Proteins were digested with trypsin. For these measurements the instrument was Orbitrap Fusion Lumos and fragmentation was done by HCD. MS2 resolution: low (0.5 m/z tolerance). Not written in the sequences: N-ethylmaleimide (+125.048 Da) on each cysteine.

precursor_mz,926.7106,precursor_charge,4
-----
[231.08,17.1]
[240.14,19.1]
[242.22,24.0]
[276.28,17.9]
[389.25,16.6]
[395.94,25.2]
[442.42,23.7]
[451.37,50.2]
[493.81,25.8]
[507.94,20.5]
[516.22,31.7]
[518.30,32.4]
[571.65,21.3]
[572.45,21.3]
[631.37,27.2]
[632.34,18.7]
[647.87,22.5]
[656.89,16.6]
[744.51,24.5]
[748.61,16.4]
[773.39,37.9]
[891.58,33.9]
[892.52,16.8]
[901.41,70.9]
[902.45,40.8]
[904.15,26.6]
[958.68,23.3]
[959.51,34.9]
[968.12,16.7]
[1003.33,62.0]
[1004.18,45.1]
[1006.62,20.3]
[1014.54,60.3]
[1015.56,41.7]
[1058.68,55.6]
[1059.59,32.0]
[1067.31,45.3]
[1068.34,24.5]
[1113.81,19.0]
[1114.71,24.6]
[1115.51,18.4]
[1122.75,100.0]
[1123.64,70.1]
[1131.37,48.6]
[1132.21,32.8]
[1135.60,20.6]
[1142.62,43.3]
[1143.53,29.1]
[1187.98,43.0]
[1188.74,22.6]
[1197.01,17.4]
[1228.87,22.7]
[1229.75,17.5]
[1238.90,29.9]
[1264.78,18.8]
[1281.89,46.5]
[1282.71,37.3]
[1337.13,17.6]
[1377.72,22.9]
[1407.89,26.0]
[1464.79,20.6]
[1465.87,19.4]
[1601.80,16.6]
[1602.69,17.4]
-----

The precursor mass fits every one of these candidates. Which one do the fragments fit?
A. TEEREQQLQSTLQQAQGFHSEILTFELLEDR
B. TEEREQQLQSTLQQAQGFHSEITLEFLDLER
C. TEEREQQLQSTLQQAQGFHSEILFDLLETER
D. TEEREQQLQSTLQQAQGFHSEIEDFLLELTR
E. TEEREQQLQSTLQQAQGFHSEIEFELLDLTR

Answer: D (TEEREQQLQSTLQQAQGFHSEIEDFLLELTR). b and y ion matches: 23 for A, 23 for B, 22 for C, 28 for D and 26 for E.

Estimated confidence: 99%
Annotation: 276.28 y(2); 389.25 y(3); 518.30 y(4); 631.37 y(5); 744.51 y(6); 891.58 y(7); 1006.62 y(8); 1135.60 y(9); 1377.72 y(11); 1464.79 y(12); 1601.80 y(13); 1003.33 y(17) 2+; 1067.31 y(18) 2+; 1131.37 y(19) 2+; 1187.98 y(20) 2+; 1281.89 y(22) 2+; 231.08 b(2); 516.22 b(4); 773.39 b(6); 901.41 b(7); 451.37 b(7) 2+; 1014.54 b(8); 507.94 b(8) 2+; 1142.62 b(9); 1228.87 b(21) 2+; 958.68 y(16)-H2O 2+; 892.52 y(7) M+1; 902.45 b(7) M+1; 1015.56 b(8) M+1; 1143.53 b(9) M+1; 1465.87 y(12) M+1; 1602.69 y(13) M+1